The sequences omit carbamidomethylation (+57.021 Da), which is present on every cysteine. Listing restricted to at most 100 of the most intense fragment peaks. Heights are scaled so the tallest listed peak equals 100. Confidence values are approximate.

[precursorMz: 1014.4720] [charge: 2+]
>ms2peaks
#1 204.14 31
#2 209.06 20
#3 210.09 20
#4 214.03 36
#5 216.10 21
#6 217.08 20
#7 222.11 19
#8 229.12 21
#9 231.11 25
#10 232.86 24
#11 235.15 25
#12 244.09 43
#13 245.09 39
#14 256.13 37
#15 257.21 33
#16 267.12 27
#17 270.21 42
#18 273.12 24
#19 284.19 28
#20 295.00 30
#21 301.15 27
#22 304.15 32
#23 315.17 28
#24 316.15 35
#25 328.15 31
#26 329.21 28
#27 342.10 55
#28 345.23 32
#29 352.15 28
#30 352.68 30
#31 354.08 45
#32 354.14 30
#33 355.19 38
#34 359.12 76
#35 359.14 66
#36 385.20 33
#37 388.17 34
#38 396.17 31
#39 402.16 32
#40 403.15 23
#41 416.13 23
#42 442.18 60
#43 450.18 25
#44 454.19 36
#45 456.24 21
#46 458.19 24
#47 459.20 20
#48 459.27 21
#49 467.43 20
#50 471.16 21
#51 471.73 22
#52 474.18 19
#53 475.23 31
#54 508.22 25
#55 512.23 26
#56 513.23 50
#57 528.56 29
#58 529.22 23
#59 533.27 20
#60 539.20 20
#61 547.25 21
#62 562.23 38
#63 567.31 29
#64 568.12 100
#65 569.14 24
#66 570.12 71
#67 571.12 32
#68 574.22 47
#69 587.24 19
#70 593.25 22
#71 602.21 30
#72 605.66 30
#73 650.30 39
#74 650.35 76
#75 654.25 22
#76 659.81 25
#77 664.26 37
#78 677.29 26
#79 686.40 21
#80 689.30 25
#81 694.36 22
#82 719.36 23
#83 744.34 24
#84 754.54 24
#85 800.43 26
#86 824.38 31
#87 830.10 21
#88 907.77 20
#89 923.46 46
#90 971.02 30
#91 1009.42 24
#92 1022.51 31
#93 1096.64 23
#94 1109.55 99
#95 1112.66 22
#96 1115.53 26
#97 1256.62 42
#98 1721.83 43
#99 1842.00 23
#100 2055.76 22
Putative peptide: AVDQDGWFSTGDVAFIDGK
Confidence: good
Modified residues: none
Calculated mass: 2026.9272 Da
Backbone bonds with an ion: 6 of 18
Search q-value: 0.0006
Protein match: Long-chain-fatty-acid--CoA ligase 2 (FAA2, P39518)
Organism: Saccharomyces cerevisiae
Ion assignments: 204.14 y2, 301.15 y3-H2O, 529.22 b5, 650.35 y6, 1022.51 y10, 1109.55 y11, 1256.62 y12

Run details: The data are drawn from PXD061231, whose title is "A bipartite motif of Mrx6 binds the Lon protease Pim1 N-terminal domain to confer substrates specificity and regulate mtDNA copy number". The sample was sourced from Saccharomyces cerevisiae. Sample conditions: material: mitochondria. The proteins underwent trypsin digestion. The data come from impact II. Charge deconvolution was applied to those fragments whose charge was readable.